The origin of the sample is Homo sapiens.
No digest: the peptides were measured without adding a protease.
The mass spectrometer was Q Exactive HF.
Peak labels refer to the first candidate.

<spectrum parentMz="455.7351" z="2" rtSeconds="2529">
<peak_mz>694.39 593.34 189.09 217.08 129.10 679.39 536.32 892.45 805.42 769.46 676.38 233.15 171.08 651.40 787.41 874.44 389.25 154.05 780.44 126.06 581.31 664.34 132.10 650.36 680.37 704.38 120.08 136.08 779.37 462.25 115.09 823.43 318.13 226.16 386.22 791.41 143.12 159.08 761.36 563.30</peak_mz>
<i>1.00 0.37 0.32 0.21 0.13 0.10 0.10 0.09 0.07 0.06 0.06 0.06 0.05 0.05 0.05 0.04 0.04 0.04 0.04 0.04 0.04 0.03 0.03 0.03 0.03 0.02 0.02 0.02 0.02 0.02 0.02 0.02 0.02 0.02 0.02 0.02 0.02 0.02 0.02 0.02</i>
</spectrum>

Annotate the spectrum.
mz,ion
132.10,y1 +I
233.15,y2 +T
389.25,y3 +R
536.32,y4 +F
593.34,y5 +G
694.39,y6 +T
823.43,y7 +E
217.08,b2 +SE
318.13,b3 +T
779.37,b7
676.38,y6-H2O
805.42,y7-H2O
761.36,b7-H2O
189.09,a2
159.08,int(TG)
462.25,int(TGFR)
120.08,imm. F

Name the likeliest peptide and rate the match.
SETGFRTI
Estimated probability: 99%